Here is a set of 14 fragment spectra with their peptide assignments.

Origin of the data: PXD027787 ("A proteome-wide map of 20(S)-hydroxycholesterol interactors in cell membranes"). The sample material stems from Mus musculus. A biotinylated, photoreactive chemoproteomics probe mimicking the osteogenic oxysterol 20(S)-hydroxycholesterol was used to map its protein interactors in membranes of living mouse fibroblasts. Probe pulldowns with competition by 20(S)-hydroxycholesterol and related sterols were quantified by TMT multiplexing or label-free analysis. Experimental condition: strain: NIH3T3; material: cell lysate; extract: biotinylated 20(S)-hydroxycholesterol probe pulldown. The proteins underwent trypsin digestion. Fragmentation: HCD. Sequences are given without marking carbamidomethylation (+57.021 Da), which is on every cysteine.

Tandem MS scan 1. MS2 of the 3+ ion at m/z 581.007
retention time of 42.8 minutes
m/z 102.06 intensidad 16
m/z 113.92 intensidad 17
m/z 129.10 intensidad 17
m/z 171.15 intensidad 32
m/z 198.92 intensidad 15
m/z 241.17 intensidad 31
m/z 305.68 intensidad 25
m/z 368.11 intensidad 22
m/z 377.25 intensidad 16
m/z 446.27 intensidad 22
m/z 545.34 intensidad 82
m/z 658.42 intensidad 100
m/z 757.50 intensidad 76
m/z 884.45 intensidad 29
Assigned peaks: 129.10 -> y1-H2O+ | 446.27 -> y3+ | 545.34 -> y4+ | 658.42 -> y5+ | 757.50 -> y6+
Possible identities:
#1 RGVSIQQASGVLVWLK - probable, 90%

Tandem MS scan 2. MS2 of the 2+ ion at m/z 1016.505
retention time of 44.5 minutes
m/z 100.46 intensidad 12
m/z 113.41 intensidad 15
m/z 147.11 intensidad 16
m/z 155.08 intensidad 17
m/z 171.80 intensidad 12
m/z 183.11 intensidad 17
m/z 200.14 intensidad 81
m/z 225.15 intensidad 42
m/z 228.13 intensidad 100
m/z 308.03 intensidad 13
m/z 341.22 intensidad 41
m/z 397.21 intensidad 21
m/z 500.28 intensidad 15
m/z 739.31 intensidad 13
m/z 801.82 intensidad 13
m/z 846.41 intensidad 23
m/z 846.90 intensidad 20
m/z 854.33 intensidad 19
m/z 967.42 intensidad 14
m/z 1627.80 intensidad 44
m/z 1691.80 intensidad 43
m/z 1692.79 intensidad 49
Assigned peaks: 147.11 -> y1+ | 155.08 -> internal PG | 200.14 -> a2+ | 228.13 -> b2+ | 341.22 -> b3+ | 397.21 -> internal PGLE | 739.31 -> y6+ | 846.41 -> y15++ | 854.33 -> y7+ | 967.42 -> y8+ | 1627.80 -> y15-CH4SO+ | 1691.80 -> y15+ | 1692.79 -> y15+ 13C
Possible identities:
#1 QVIPGLEQSLLDM[Oxidation]CVGEK - probable, 90%

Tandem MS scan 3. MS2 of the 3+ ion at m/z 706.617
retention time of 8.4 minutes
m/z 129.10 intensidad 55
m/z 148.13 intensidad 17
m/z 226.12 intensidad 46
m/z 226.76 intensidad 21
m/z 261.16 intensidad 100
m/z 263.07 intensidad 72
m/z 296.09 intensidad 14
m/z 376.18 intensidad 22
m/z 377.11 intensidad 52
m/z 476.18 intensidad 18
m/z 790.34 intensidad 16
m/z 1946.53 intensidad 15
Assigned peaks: 129.10 -> y1-H2O+ | 261.16 -> y2+ | 263.07 -> b2+ | 376.18 -> y3+ | 377.11 -> b3+ | 476.18 -> b4+
Possible identities:
#1 M[Oxidation]DNVTDGM[Oxidation]ETSHQTYDNK - probable, 90%

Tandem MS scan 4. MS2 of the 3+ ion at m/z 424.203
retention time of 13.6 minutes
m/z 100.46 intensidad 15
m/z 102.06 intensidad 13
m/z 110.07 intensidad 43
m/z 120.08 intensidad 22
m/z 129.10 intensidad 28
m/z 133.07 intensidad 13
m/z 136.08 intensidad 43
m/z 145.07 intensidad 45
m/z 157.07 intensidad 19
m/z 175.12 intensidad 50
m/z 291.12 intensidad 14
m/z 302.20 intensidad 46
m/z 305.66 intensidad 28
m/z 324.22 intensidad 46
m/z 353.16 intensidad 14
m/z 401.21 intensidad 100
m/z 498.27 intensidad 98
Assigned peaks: 102.06 -> E immonium | 110.07 -> H immonium | 136.08 -> Y immonium | 175.12 -> y1+ | 353.16 -> b3+ | 401.21 -> y3+ | 498.27 -> y4+
Possible identities:
#1 NTHWYAPPER - probable, 90%

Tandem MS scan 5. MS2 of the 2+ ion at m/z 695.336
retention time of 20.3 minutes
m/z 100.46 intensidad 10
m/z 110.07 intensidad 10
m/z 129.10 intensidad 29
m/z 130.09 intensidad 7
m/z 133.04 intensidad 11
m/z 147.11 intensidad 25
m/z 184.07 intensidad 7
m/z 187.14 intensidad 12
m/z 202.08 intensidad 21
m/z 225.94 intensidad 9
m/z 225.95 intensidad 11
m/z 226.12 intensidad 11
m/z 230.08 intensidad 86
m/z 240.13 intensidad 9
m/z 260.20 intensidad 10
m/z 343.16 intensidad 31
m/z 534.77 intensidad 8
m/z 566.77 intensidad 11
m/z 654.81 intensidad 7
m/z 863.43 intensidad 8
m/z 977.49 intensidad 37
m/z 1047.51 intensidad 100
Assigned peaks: 129.10 -> y1-H2O+ | 130.09 -> y1-NH3+ | 147.11 -> y1+ | 202.08 -> a2+ | 230.08 -> b2+ | 343.16 -> b3+ | 863.43 -> y7+ | 1047.51 -> y9+
Possible identities:
#1 NDIPSTQENLMK - probable, 90%

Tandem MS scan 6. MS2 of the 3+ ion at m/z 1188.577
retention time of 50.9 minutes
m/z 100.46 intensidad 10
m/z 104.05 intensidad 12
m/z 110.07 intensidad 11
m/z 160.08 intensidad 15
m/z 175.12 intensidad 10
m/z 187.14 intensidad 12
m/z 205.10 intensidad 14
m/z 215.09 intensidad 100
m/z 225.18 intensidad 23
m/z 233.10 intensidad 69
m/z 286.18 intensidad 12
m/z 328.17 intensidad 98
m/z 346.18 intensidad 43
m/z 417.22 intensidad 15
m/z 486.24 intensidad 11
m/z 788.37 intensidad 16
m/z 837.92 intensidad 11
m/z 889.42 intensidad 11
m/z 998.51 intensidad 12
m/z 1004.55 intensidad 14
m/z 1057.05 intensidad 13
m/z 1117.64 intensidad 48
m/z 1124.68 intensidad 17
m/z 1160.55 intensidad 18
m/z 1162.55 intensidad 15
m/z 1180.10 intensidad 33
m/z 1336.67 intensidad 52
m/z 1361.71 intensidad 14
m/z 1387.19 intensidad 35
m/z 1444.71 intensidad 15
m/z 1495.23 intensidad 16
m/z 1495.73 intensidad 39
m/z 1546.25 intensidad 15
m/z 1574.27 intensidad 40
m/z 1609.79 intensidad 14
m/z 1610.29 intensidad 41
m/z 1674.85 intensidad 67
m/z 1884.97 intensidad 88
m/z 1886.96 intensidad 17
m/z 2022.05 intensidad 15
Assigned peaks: 104.05 -> M immonium | 110.07 -> H immonium | 175.12 -> y1+ | 205.10 -> a2+ | 215.09 -> b2-H2O+ | 233.10 -> b2+ | 286.18 -> internal TIA | 328.17 -> b3-H2O+ | 346.18 -> b3+ | 417.22 -> b4+ | 837.92 -> y14++ | 1004.55 -> y8+ | 1117.64 -> y9+ | 1180.10 -> y20++ | 1336.67 -> y23++ | 1361.71 -> y11+ | 1387.19 -> y24++ | 1444.71 -> y25++ | 1495.23 -> y26++ | 1495.73 -> y26++ 13C | 1574.27 -> y28++ | 1609.79 -> y29++ | 1610.29 -> y29++ 13C | 1674.85 -> y14+ | 1884.97 -> y16+ | 2022.05 -> y17+
Possible identities:
#1 MTIAGTTDTPTDVTHHPIPSEEDINFILNEVR - probable, 90%

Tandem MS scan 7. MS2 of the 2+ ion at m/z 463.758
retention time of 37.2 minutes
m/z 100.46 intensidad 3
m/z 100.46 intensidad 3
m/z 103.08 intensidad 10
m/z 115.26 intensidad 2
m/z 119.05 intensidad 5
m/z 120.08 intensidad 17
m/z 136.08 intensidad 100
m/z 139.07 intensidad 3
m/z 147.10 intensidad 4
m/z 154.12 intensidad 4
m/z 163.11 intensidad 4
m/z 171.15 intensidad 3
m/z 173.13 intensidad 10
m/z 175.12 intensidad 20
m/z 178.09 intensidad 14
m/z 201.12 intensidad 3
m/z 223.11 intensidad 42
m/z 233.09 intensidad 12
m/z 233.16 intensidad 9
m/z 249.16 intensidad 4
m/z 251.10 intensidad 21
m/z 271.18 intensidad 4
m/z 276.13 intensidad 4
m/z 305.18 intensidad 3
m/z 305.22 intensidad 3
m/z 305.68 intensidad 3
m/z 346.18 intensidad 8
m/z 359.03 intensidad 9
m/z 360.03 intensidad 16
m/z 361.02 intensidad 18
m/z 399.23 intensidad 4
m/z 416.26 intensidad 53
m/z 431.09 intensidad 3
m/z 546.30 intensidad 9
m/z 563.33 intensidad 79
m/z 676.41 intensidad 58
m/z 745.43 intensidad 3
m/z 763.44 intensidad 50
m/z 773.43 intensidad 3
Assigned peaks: 120.08 -> F immonium | 136.08 -> Y immonium | 173.13 -> internal SL-CO | 175.12 -> y1+ | 201.12 -> internal SL | 223.11 -> a2+ | 233.09 -> b2-H2O+ | 251.10 -> b2+ | 271.18 -> y2-NH3+ | 276.13 -> internal FGA | 346.18 -> b3-H2O+ | 399.23 -> y4-NH3+ | 416.26 -> y4+ | 546.30 -> y5-NH3+ | 563.33 -> y5+ | 676.41 -> y6+ | 745.43 -> y7-H2O+ | 763.44 -> y7+
Possible identities:
#1 YSLFGALR - confident, 99%

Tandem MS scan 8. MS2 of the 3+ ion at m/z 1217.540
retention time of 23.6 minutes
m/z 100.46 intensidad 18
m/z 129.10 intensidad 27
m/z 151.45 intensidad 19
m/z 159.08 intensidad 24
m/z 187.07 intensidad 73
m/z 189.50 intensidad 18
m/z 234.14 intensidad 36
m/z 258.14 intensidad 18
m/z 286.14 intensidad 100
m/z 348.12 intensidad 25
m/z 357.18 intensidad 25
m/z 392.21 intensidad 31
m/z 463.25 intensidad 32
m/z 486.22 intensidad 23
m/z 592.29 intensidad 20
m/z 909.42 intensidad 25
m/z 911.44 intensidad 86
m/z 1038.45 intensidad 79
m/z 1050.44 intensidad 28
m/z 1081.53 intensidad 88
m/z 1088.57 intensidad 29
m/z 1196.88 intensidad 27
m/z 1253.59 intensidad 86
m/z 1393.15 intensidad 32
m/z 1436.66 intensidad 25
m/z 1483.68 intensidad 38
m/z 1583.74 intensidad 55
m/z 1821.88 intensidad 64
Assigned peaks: 129.10 -> y1-H2O+ | 159.08 -> a2+ | 187.07 -> b2+ | 234.14 -> y2+ | 258.14 -> a3+ | 286.14 -> b3+ | 348.12 -> internal AEM[Oxidation] | 357.18 -> b4+ | 392.21 -> y4+ | 463.25 -> y5+ | 486.22 -> b5+ | 592.29 -> y6+ | 909.42 -> y9+ | 911.44 -> y18++ | 1038.45 -> y10+ | 1081.53 -> y21++ | 1253.59 -> y12+ | 1483.68 -> y14+ | 1821.88 -> y18+
Possible identities:
#1 GEVAEM[Oxidation]FSYEESNPKDPAAVTESKEESTEASASK - probable, 90%

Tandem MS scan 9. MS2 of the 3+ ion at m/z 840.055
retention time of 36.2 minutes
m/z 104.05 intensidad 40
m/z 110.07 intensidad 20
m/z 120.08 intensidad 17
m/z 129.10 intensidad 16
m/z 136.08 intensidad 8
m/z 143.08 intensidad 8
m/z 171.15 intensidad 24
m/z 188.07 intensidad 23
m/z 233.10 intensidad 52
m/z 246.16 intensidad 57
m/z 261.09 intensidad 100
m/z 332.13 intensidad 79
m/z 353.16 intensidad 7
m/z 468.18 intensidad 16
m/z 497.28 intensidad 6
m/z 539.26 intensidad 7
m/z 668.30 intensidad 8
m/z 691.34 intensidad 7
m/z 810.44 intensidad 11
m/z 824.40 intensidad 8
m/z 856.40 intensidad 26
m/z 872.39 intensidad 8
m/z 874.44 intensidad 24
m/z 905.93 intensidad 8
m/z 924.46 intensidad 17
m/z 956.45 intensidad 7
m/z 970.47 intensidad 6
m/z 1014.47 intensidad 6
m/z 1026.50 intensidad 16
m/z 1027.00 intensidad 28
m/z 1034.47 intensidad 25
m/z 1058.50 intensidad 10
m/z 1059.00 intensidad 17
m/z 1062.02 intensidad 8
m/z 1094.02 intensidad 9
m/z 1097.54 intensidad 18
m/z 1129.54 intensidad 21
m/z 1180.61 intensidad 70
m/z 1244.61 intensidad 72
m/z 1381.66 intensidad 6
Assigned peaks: 104.05 -> M immonium | 110.07 -> H immonium | 120.08 -> F immonium | 143.08 -> internal AA | 233.10 -> a2+ | 246.16 -> y2+ | 261.09 -> b2+ | 332.13 -> b3+ | 691.34 -> y12++ | 810.44 -> y8-CH4SO+ | 824.40 -> y16-CH4SO++ | 856.40 -> y16++ | 874.44 -> y8+ | 905.93 -> y17++ | 924.46 -> y18-CH4SO++ | 956.45 -> y18++ | 970.47 -> y9-CH4SO+ | 1026.50 -> y20-CH4SO++ | 1027.00 -> y20-CH4SO++ 13C | 1034.47 -> y9+ | 1058.50 -> y20++ | 1059.00 -> y20++ 13C | 1062.02 -> y21-CH4SO++ | 1094.02 -> y21++ | 1097.54 -> y22-CH4SO++ | 1129.54 -> y22++ | 1180.61 -> y11-CH4SO+ | 1244.61 -> y11+ | 1381.66 -> y12+
Possible identities:
#1 MEAAGFTVSGADHPICPVM[Oxidation]LGDAR - probable, 90%

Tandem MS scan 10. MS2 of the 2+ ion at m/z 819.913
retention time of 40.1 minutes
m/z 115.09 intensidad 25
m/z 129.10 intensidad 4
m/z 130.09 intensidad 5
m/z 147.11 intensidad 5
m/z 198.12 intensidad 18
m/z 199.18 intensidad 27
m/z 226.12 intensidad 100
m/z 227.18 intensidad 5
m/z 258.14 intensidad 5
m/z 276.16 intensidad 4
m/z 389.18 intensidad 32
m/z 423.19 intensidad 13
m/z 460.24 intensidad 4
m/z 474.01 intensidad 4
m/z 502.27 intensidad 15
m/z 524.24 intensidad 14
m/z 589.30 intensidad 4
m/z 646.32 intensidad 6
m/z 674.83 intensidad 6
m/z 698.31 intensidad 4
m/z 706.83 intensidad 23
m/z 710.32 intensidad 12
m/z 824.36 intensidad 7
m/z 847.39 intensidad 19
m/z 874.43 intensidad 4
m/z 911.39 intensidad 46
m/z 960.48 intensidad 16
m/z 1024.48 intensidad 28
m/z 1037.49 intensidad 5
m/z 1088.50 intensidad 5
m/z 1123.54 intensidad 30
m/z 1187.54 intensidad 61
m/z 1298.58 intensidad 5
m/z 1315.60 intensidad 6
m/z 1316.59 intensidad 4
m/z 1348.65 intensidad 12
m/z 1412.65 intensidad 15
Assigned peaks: 129.10 -> y1-H2O+ | 130.09 -> y1-NH3+ | 147.11 -> y1+ | 198.12 -> internal PQ-CO | 199.18 -> a2+ | 226.12 -> internal PQ | 227.18 -> b2+ | 258.14 -> y2-H2O+ | 276.16 -> y2+ | 389.18 -> internal PQY | 423.19 -> y3+ | 460.24 -> y4-CH4SO+ | 502.27 -> internal LPQY | 524.24 -> y4+ | 589.30 -> internal PQYLS | 646.32 -> y5-CH4SO+ | 674.83 -> y11-CH4SO++ | 698.31 -> y11-NH3++ | 706.83 -> y11++ | 710.32 -> y5+ | 824.36 -> y6+ | 847.39 -> y7-CH4SO+ | 911.39 -> y7+ | 960.48 -> y8-CH4SO+ | 1024.48 -> y8+ | 1123.54 -> y9-CH4SO+ | 1187.54 -> y9+ | 1298.58 -> y10-NH3+ | 1315.60 -> y10+ | 1348.65 -> y11-CH4SO+ | 1412.65 -> y11+
Possible identities:
#1 ILPQYLSNWTM[Oxidation]EK - confident, 99%

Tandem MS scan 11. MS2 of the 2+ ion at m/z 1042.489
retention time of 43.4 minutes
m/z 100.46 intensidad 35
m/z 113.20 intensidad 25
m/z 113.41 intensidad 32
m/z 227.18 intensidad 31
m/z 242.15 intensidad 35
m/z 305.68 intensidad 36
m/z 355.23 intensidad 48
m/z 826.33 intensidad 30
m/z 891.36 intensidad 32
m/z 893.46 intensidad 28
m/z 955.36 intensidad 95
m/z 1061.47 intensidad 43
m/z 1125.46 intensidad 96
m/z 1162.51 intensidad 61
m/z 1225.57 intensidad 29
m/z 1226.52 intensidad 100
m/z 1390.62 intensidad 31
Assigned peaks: 227.18 -> b2+ | 242.15 -> internal LQ | 355.23 -> b3+ | 826.33 -> y6+ | 891.36 -> y7-CH4SO+ | 955.36 -> y7+ | 1061.47 -> y9-CH4SO+ | 1125.46 -> y9+ | 1226.52 -> y10+ | 1390.62 -> y12-CH4SO+
Possible identities:
#1 LLQFQDLTGIESM[Oxidation]EQCR - probable, 90%

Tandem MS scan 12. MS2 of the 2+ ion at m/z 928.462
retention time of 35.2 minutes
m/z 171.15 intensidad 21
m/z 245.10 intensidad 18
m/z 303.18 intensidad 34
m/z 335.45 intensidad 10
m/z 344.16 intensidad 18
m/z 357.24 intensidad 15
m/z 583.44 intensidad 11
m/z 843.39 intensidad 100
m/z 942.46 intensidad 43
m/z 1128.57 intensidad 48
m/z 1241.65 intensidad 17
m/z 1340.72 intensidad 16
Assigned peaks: 245.10 -> internal PM[Oxidation] | 303.18 -> y2+ | 344.16 -> internal PM[Oxidation]V | 843.39 -> y8+ | 942.46 -> y9+ | 1128.57 -> y11+ | 1241.65 -> y12+ | 1340.72 -> y13+
Possible identities:
#1 GDPM[Oxidation]VVLSVVPGAAEDQR - probable, 90%

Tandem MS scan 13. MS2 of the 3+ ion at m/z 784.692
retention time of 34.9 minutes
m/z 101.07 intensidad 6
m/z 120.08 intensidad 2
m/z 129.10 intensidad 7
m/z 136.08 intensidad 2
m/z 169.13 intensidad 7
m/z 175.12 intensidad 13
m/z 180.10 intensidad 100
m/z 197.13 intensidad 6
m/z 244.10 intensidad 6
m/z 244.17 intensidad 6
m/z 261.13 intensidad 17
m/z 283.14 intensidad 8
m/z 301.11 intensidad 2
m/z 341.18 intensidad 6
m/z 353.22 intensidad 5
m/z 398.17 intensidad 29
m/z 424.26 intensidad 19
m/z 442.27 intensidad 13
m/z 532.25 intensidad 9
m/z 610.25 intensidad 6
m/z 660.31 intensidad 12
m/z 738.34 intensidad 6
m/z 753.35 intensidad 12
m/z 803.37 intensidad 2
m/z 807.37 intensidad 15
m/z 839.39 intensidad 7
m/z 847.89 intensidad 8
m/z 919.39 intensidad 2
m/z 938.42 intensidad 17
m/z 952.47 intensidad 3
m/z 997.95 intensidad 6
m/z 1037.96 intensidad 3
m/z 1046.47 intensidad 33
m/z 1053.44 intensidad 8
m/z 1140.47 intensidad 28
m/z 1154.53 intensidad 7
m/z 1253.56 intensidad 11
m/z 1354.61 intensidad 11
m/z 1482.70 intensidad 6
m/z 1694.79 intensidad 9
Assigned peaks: 101.07 -> Q immonium | 120.08 -> F immonium | 175.12 -> y1+ | 197.13 -> b2-CH4SO+ | 261.13 -> b2+ | 283.14 -> internal PGQ | 301.11 -> internal GQD | 341.18 -> internal PDK | 398.17 -> internal PGQD | 532.25 -> y4+ | 610.25 -> internal PGQDPD | 660.31 -> y5+ | 807.37 -> y6+ | 839.39 -> y14-NH3++ | 847.89 -> y14++ | 938.42 -> y7+ | 997.95 -> y17++ | 1037.96 -> y18-NH3++ | 1046.47 -> y18++ | 1053.44 -> y8+ | 1140.47 -> y9+ | 1253.56 -> y10+ | 1354.61 -> y11+ | 1482.70 -> y12+ | 1694.79 -> y14+
Possible identities:
#1 LM[Oxidation]PGQDPDKTISDMFQNQDR - confident, 99%

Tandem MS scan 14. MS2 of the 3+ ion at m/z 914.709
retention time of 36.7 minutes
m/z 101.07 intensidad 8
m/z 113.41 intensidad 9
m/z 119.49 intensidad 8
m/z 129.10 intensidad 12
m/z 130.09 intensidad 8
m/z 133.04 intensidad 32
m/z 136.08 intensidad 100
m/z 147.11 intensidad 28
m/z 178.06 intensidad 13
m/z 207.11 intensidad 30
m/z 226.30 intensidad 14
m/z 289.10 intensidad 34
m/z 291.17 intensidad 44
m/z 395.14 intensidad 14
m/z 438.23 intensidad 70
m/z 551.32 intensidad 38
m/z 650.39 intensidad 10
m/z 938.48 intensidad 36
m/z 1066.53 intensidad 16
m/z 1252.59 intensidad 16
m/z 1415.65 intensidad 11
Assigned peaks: 101.07 -> Q immonium | 129.10 -> y1-H2O+ | 130.09 -> y1-NH3+ | 133.04 -> C(cam) immonium | 136.08 -> Y immonium | 147.11 -> y1+ | 207.11 -> a2+ | 289.10 -> internal CQ | 291.17 -> y3+ | 395.14 -> b3+ | 438.23 -> y4+ | 551.32 -> y5+ | 650.39 -> y6+ | 938.48 -> y8+ | 1066.53 -> y9+ | 1252.59 -> y11+ | 1415.65 -> y12+
Possible identities:
#1 AYCYNGM[Oxidation]CQYYDAQCQVIFGSK - probable, 90%